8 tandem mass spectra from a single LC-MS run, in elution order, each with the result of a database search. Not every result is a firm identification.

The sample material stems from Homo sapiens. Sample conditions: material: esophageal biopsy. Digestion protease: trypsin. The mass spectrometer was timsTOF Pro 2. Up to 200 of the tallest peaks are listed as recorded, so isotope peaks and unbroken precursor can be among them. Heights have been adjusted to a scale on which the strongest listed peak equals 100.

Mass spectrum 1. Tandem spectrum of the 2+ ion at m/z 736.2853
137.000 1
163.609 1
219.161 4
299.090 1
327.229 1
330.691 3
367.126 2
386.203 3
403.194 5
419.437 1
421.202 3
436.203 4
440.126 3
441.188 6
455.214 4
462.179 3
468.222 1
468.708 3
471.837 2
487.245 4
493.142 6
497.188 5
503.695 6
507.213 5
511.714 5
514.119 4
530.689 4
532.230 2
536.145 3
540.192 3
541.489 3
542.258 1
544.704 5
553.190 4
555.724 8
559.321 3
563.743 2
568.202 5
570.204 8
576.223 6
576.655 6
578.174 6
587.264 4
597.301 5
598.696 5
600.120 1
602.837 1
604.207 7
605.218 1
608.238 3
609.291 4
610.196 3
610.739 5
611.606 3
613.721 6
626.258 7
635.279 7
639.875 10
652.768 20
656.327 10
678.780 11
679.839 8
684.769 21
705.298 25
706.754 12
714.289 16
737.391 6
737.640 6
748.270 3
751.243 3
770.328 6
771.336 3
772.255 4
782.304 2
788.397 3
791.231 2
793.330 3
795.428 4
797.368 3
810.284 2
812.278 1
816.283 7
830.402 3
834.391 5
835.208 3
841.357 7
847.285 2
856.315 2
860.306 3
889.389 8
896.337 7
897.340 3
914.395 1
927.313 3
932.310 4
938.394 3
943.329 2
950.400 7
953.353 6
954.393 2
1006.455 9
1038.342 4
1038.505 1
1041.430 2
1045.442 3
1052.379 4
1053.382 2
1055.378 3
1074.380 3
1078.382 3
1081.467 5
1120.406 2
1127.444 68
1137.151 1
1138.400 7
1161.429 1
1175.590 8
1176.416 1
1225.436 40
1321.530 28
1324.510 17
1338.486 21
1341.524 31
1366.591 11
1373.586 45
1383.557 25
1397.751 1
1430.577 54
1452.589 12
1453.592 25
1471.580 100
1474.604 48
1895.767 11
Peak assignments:
1471.580	p
1127.444	y13-98
1225.436	y13
1324.510	y14
1138.400	y12
604.207	y13-18^2+
816.283	b9
770.328	y8
403.194	b4-18
436.203	y4
421.202	b4
938.394	b11-98
771.336	y8 M+1
1120.406	y12-18
1161.429	y13-64
Best hit: FVSSGS[Phospho]GGGYGGGM[Oxidation]R (tentative, 60%); FVSS[Phospho]GSGGGYGGGM[Oxidation]R (doubtful, 35%)
The fragments leave the site open.
Protein match: Keratin, type I cytoskeletal 15 (KRT15, P19012) | Protein positions: 51-65

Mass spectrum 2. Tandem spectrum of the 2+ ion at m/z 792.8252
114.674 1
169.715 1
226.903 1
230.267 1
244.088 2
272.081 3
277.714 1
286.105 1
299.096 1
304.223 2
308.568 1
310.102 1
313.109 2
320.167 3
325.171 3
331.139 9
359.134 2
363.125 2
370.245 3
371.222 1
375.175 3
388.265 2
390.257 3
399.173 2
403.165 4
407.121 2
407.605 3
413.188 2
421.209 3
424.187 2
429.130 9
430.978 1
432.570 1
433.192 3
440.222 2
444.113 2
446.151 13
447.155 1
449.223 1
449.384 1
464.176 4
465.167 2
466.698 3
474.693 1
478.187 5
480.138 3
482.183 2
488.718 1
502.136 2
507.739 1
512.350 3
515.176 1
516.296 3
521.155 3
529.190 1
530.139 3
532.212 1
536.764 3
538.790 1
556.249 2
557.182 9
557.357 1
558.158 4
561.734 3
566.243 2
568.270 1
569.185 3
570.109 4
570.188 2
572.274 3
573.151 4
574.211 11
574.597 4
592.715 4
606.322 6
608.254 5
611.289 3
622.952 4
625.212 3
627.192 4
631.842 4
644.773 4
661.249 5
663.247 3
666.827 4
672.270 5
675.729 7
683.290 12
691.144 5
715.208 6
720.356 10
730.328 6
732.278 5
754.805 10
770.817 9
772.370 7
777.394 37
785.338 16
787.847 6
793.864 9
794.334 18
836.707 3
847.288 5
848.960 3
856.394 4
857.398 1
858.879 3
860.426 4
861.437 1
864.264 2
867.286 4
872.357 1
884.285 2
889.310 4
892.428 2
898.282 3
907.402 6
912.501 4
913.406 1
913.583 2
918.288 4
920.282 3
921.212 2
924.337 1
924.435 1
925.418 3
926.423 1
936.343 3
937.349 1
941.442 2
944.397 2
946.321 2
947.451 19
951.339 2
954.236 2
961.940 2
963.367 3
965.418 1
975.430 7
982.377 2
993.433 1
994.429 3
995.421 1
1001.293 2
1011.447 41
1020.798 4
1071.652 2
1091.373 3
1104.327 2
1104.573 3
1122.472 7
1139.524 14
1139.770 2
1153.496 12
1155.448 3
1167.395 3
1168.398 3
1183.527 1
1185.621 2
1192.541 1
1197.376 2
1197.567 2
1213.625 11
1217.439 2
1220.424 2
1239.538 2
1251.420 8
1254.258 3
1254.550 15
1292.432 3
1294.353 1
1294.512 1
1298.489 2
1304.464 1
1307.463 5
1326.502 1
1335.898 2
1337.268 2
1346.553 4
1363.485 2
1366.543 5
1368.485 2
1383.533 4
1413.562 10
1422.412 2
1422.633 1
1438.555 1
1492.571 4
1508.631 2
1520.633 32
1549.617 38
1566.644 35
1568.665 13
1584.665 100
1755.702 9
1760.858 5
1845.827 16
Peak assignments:
1584.665	p
1011.447	y8
777.394	y6
1254.550	y10
1139.524	y9
446.151	b4
683.290	y11-18^2+
574.211	b5
720.356	y5
557.182	b5-17
429.130	b4-17
1122.472	y9-17
907.402	y7-17
606.322	y4
661.249	b6
1307.463	b11-18
1366.543	y11-17
847.288	b8-18
860.426	y7-64
994.429	y8-17
370.245	y3-18
313.109	b3-18
371.222	y3-17
993.433	y8-18
1438.555	b12
924.435	y7
861.437	y7-64 M+1
447.155	b4 M+1
Best hit: SNEDQSM[Oxidation]GNW[Dioxidation]QIK (fairly confident, 90%)
Backbone bonds with an ion: 8 of 12 | Protein match: Prelamin-A/C (LMNA, P02545) | Protein positions: 458-470

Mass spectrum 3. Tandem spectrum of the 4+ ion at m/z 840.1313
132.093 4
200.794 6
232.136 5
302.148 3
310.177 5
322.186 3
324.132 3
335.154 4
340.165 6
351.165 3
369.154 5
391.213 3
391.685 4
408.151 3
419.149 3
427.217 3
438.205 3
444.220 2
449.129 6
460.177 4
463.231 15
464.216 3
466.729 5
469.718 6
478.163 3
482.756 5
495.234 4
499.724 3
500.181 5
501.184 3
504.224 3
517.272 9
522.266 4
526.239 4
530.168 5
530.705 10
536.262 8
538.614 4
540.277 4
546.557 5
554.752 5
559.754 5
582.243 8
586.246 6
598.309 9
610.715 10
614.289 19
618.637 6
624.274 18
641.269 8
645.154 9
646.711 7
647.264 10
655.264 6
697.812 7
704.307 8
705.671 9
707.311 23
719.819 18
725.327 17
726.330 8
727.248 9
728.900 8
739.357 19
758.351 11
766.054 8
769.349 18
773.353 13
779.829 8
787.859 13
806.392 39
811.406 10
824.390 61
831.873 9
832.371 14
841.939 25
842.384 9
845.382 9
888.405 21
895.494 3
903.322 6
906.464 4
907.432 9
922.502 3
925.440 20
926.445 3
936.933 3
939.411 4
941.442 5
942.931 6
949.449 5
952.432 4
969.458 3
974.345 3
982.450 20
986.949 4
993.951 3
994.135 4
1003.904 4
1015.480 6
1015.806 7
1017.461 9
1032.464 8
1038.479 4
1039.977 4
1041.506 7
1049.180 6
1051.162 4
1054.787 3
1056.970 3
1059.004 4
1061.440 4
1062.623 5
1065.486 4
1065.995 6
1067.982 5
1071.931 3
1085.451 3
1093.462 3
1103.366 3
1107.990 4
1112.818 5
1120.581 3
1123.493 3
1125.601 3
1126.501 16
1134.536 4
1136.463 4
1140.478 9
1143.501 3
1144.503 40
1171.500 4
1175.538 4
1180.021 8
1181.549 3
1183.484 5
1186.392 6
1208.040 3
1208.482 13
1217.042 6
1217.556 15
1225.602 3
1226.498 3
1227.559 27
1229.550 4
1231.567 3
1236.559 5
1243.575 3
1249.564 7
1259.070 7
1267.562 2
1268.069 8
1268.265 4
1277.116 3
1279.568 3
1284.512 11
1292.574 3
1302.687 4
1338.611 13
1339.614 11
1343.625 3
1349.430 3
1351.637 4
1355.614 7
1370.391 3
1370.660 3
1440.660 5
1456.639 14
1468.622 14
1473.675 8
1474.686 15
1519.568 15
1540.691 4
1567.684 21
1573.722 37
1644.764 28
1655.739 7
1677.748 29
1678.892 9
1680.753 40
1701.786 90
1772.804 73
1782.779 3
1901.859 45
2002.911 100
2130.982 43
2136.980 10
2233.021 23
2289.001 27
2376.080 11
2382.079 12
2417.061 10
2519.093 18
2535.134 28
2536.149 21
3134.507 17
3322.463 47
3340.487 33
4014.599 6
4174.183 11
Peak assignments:
2002.911	y19
824.390	b8
1901.859	y18
2130.982	y20
1144.503	y10
806.392	b8-18
1227.559	b13
2289.001	y22
707.311	b7-18
1567.684	b16-17
925.440	b9
982.450	b10
614.289	b13^2+
624.274	b6
719.819	b15-18^2+
725.327	b7
1126.501	b12
463.231	b9^2+
1456.639	b15
1338.611	b14-17
787.859	y14^2+
2376.080	y23
1339.614	b14-17 M+1
845.382	y25^3+
598.309	y5
907.432	b9-18
726.330	b7 M+1
1180.021	y23-17^2+
1473.675	y13
1655.739	b17
1259.070	y25-17^2+
1355.614	b14
942.931	b20^2+
1065.995	y20^2+
1217.042	y24^2+
554.752	b12-18^2+
232.136	y2
526.239	b11-18^2+
1107.990	y21-17^2+
495.234	b5
499.724	y9-17^2+
1208.040	y24-18^2+
926.445	b9 M+1
438.205	b4
1056.970	y20-18^2+
1243.575	y11
1267.562	y25^2+
444.220	y4-17
Best hit: AHQTGETVTGSGTQTQAGATQ[Deamidated]TVEQDSSHQTGR (tentative, 55%); AHQTGETVTGSGTQTQ[Deamidated]AGATQTVEQDSSHQTGR (doubtful, 10%); AHQTGETVTGSGTQTQAGATQTVEQDSSHQ[Deamidated]TGR (doubtful, 5%)
The fragments leave the site open.

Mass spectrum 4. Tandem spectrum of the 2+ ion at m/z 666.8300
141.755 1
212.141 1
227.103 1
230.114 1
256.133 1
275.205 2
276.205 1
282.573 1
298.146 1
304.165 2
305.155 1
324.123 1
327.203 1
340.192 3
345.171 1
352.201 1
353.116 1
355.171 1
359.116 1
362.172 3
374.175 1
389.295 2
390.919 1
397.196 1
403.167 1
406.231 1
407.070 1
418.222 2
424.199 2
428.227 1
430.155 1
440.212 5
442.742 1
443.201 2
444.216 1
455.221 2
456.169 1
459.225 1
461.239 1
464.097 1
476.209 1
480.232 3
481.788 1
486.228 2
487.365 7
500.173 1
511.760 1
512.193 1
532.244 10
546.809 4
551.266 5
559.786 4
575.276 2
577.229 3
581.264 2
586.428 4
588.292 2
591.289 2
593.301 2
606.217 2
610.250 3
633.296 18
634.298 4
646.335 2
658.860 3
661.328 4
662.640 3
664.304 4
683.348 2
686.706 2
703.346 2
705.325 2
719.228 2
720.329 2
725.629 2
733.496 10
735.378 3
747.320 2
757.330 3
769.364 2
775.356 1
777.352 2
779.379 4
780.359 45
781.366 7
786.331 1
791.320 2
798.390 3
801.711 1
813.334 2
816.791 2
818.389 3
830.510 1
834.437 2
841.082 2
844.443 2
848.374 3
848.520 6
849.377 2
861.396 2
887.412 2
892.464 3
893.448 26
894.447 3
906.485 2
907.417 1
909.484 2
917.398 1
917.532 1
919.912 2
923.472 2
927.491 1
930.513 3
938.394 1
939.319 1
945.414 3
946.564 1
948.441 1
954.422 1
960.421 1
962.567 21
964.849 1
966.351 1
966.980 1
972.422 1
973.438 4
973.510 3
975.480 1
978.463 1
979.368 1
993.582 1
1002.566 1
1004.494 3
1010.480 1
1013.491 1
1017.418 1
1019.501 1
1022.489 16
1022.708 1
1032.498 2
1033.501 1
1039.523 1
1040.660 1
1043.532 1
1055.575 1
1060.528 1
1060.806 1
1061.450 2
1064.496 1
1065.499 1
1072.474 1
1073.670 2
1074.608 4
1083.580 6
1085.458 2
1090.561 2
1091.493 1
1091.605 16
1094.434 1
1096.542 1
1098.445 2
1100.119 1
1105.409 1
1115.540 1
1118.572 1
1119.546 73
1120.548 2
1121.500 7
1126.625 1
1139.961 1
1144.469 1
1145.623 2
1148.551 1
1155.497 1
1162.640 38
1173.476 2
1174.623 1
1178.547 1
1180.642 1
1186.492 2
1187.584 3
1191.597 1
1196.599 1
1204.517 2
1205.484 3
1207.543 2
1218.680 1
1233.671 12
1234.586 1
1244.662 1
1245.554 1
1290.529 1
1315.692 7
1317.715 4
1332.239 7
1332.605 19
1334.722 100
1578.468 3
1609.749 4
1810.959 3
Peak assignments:
1119.546	y9
780.359	y6
893.448	y7
633.296	y5
1022.489	y8
532.244	y4
781.366	y6 M+1
551.266	y9-18^2+
440.212	b4
634.298	y5 M+1
894.447	y7 M+1
1004.494	y8-18
683.348	b6-17
1120.548	y9 M+1
304.165	y2
Best hit: VNPEIFTNNQ[Deamidated]R (tentative, 60%); VNPEIFTN[Deamidated]NQR (doubtful, 30%); VNPEIFTNN[Deamidated]QR (doubtful, 10%)
The fragments leave the site open.
Protein match: Sciellin (SCEL, O95171) | Protein positions: 494-504

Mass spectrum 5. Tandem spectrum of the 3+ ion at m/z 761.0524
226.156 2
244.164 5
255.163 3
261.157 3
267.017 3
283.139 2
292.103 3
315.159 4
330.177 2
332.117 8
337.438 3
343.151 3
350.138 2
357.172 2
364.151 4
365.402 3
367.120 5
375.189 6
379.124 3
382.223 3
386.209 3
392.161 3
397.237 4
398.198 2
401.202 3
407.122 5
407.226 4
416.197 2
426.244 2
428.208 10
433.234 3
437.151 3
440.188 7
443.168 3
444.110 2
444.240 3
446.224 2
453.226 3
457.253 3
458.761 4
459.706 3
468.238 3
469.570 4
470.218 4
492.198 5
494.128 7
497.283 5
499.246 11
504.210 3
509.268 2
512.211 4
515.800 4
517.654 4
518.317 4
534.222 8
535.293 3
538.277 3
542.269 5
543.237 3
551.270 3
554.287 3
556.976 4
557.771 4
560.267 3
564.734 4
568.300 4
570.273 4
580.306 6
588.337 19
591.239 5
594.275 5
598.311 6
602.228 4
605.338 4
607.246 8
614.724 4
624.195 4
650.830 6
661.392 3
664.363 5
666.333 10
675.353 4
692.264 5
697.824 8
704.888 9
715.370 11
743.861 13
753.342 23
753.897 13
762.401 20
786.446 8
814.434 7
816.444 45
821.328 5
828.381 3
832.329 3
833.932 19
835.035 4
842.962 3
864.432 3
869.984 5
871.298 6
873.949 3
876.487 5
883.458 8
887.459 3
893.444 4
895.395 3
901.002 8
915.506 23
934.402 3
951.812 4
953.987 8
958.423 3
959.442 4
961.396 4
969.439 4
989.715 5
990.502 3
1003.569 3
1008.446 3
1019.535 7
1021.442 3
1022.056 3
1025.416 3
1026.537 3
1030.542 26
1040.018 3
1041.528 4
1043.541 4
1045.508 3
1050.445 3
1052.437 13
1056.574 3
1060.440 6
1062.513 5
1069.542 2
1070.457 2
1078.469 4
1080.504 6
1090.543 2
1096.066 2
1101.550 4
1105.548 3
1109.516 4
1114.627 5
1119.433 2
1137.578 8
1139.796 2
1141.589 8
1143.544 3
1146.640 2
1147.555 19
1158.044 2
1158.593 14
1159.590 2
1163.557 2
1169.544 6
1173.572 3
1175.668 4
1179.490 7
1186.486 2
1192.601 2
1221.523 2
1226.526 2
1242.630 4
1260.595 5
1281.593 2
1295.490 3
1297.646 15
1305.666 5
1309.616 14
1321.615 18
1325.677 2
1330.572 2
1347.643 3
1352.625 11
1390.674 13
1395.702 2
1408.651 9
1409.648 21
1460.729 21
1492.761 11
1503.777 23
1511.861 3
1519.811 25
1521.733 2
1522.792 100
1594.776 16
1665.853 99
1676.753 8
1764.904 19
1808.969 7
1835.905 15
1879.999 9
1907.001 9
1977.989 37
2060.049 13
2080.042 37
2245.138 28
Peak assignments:
1665.853	y16
1977.989	y20
1764.904	y17
1594.776	y15
1835.905	y18
499.246	b6-18
666.333	y12-18^2+
428.208	b5-18
1907.001	y19
1879.999	y20-98
953.987	y19^2+
1808.969	y19-98
598.311	b7-18
375.189	b4
244.164	y2
675.353	y12^2+
1040.018	y21^2+
873.949	y17-18^2+
453.226	y8-17^2+
1090.543	y22^2+
226.156	y2-18
357.172	b4-18
446.224	b5
Best hit: TTTAAAVASTGPSSRS[Phospho]PSTLLPK (doubtful, 20%); TTTAAAVASTGPSSRSPS[Phospho]TLLPK (doubtful, 10%)
The fragments leave the site open.

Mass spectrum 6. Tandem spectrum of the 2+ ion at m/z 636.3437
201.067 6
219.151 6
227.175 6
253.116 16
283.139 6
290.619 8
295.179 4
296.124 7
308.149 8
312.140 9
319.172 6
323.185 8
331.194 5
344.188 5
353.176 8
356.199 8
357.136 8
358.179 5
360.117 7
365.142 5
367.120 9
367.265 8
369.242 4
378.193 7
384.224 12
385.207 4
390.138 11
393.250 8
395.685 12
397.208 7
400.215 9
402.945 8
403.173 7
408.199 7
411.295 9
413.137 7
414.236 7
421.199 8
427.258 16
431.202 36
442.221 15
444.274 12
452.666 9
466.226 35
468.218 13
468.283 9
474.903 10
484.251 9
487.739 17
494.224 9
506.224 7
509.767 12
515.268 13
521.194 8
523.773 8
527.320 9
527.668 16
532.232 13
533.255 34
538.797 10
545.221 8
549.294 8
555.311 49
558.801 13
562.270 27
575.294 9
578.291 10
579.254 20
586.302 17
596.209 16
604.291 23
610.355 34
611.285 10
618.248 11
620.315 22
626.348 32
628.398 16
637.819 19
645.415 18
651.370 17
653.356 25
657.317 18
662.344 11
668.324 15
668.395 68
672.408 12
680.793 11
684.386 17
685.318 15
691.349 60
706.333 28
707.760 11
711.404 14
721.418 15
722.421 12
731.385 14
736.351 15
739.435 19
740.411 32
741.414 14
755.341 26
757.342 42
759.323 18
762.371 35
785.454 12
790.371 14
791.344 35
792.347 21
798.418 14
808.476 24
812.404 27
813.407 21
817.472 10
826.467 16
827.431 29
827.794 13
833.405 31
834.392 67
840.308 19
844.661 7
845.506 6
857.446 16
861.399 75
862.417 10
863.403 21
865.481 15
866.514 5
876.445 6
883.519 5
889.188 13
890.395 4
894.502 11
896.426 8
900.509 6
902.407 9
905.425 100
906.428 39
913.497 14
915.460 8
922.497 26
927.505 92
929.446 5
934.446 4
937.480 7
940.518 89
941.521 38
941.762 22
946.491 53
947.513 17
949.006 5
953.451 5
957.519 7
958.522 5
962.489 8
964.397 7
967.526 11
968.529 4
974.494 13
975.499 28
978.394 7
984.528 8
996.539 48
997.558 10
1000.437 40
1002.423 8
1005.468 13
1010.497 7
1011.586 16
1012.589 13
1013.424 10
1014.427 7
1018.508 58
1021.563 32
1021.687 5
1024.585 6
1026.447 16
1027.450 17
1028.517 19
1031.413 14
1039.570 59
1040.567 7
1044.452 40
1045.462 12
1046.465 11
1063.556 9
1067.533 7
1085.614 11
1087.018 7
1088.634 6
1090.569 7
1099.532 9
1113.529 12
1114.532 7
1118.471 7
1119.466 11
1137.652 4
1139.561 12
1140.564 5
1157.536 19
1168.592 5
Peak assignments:
940.518	b10
668.395	b6
1039.570	b11
555.311	b5
941.521	b10 M+1
533.255	y6
1021.563	b11-18
827.431	y9-18
922.497	b10-18
604.291	y7
739.435	b7
651.370	b6-17
1011.586	a11
427.258	b4
826.467	b8
865.481	b9-18
721.418	b7-18
1012.589	a11 M+1
722.421	b7-18 M+1
384.224	AQIA internal
400.215	QIAS internal
527.320	a5
1040.567	b11 M+1
227.175	b2
Best hit: LLEAQIASGGVVD (confident, 99%)
Backbone bonds with an ion: 8 of 12 | Protein match: Desmoplakin (DSP, P15924) | Protein positions: 2124-2136

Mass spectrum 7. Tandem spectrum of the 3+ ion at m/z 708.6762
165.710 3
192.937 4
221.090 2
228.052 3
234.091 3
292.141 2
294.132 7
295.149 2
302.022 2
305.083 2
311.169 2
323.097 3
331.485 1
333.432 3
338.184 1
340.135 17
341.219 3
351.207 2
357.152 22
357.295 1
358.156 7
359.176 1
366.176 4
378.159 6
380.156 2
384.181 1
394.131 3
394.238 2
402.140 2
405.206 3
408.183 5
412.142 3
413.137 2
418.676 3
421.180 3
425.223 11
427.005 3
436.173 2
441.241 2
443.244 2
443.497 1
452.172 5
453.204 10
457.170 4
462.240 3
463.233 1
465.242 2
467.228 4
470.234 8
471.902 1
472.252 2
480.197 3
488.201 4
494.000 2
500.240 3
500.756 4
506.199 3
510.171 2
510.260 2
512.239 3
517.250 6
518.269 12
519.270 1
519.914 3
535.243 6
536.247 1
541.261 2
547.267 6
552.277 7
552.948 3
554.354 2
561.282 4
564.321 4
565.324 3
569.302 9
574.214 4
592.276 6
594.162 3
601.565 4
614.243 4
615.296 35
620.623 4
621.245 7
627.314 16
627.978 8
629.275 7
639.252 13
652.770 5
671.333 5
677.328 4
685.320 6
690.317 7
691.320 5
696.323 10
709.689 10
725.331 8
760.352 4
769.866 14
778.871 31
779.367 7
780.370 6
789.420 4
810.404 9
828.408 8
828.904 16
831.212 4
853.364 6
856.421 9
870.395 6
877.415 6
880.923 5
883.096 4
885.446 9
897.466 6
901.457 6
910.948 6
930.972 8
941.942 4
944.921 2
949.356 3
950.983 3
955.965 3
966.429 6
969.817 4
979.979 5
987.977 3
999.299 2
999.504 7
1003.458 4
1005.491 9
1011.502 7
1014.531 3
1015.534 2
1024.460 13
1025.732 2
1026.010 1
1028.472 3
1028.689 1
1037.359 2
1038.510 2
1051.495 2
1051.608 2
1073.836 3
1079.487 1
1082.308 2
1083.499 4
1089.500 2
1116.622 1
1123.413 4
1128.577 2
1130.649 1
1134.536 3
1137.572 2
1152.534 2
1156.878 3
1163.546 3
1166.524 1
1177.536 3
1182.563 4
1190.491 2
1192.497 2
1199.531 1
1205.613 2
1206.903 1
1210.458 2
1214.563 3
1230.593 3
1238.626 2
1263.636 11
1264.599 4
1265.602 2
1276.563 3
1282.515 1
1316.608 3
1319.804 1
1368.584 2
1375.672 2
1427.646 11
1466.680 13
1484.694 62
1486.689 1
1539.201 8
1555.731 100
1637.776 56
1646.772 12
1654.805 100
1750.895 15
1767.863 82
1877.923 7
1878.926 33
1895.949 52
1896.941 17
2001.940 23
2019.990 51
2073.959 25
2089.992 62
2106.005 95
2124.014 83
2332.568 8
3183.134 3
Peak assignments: no ion series assigned
Best hit: unassigned

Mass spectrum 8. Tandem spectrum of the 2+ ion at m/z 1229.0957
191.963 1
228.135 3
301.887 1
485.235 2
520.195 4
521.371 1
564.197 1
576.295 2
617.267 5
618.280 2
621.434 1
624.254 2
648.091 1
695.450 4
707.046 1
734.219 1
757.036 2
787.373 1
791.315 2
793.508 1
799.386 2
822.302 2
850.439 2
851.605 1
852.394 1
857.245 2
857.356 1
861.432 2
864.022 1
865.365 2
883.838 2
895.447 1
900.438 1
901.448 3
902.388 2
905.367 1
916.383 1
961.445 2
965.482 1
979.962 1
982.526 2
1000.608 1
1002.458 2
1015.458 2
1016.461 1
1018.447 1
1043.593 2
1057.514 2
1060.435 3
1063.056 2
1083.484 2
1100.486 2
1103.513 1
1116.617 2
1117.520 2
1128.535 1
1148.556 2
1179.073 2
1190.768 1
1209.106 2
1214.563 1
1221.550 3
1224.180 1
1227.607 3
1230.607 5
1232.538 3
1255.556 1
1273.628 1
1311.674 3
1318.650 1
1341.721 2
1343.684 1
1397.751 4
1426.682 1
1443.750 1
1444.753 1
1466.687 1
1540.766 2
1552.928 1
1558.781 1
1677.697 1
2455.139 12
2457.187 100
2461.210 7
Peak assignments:
228.135	b2
1311.674	b12-18
1015.458	y9
1540.766	b14-17
1117.520	b10
1100.486	b10-17
900.438	y8
905.367	b8
1018.447	b9
1016.461	y9 M+1
1128.535	y10
Best hit: LNNN[Deamidated]GFEDIVIVIDPSVPEDEK (leaning, 70%); LNN[Deamidated]NGFEDIVIVIDPSVPEDEK (doubtful, 15%)
The fragments leave the site open.
Protein match: Calcium-activated chloride channel regulator 4 (CLCA4, Q14CN2) | Protein positions: 26-47